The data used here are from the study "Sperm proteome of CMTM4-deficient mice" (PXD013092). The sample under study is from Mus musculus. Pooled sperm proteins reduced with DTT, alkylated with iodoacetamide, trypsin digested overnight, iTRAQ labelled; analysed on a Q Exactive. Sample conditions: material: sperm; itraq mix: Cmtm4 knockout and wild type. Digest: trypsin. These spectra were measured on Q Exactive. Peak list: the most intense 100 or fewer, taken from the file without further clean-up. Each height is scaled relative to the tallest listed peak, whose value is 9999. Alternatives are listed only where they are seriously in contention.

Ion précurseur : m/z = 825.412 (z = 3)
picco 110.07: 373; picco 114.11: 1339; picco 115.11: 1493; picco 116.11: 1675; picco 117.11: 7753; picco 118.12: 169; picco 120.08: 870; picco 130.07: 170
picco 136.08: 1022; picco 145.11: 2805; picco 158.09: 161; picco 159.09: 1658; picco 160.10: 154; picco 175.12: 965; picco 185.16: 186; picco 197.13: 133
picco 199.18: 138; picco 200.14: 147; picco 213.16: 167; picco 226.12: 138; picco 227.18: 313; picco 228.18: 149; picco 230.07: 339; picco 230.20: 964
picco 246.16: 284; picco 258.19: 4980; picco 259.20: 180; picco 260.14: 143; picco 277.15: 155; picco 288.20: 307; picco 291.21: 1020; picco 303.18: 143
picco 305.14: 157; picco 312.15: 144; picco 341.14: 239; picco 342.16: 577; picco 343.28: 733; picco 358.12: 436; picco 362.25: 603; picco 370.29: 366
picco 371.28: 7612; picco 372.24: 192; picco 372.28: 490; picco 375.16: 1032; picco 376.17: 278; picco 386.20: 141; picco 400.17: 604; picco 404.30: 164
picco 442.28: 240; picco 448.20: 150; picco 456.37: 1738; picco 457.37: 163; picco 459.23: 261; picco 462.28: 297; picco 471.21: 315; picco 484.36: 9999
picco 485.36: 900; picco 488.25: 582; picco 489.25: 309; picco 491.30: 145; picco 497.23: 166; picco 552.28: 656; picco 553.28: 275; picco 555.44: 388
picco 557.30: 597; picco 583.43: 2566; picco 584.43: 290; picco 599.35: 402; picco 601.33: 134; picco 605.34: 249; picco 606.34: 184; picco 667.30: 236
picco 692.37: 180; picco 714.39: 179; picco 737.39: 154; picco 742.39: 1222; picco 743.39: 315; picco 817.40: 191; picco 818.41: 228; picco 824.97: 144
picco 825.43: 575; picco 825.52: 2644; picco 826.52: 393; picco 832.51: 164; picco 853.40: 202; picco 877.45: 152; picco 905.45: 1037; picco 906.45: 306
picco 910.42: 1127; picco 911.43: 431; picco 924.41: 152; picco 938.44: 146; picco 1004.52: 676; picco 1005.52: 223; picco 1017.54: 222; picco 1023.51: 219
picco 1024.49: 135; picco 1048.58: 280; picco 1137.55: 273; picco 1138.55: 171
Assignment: (+144.10)-TPVDGQYVWFNIGSVDTFER (0.99)
Chemical formula: C111[13C]3H164N27[15N]O34; Calculated mass: 2473.2036 Da; Bonds covered: 14 of 19; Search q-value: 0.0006; Organism: Mus musculus; Observed mass: 2473.214 Da
Peak labels: 175.12 is y1, 226.12 is y3++, 552.28 is y4, 667.30 is y5, 853.40 is y7, 910.42 is y8, 1023.51 is y9, 1137.55 is y10, 246.16 is b1, 442.28 is b3, 557.30 is b4, 742.39 is b6, 905.45 is b7, 1004.52 is b8, 158.09 is y1-NH3, 714.39 is a6, 877.45 is a7, 120.08 is imm F, 136.08 is imm Y, 159.09 is imm W, 145.11 is whole tag, 114.11 is reporter ion, 115.11 is reporter ion, 116.11 is reporter ion, 117.11 is reporter ion, 118.12 is reporter ion M+1, 160.10 is imm W M+1, 553.28 is y4 M+1, 743.39 is b6 M+1, 906.45 is b7 M+1, 911.43 is y8 M+1, 1005.52 is b8 M+1, 1138.55 is y10 M+1